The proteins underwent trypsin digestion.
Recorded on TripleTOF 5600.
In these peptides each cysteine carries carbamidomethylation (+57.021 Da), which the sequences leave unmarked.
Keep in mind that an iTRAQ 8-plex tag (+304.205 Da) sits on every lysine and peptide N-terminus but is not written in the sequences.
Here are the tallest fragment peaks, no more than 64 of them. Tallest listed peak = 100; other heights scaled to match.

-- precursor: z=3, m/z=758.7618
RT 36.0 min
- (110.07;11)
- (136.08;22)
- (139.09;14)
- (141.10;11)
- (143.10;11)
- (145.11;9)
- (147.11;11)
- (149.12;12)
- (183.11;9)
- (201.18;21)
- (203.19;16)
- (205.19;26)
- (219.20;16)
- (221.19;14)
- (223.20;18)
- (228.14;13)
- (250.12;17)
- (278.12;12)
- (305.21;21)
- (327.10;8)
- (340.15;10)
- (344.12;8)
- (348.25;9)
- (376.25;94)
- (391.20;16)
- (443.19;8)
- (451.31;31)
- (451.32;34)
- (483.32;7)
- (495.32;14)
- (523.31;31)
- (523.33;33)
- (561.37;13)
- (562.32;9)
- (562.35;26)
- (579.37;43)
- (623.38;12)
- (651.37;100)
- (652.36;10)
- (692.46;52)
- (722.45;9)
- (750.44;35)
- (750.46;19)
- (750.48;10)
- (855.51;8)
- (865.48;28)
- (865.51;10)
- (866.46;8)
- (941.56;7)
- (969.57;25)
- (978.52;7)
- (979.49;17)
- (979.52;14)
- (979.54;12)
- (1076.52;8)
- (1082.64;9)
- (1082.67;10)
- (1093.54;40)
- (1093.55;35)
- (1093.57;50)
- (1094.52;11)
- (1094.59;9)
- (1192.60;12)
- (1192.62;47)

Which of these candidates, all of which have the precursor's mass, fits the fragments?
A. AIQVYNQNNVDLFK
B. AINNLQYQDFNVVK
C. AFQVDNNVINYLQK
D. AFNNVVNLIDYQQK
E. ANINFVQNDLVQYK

C = AFQVDNNVINYLQK. Matches among the b and y ions: 2 for A, 2 for B, 14 for C, 4 for D and 2 for E.

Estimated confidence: 0.99
Peak identities: 451.32 [y1], 579.37 [y2], 692.46 [y3], 855.51 [y4], 969.57 [y5], 1082.64 [y6], 376.25 [b1], 523.33 [b2], 651.37 [b3], 750.44 [b4], 865.48 [b5], 979.52 [b6], 1093.55 [b7], 1192.62 [b8], 561.37 [y2-H2O], 562.35 [y2-NH3], 1076.52 [b7-NH3], 348.25 [a1], 495.32 [a2], 623.38 [a3], 136.08 [immonium Y], 305.21 [cleaved tag]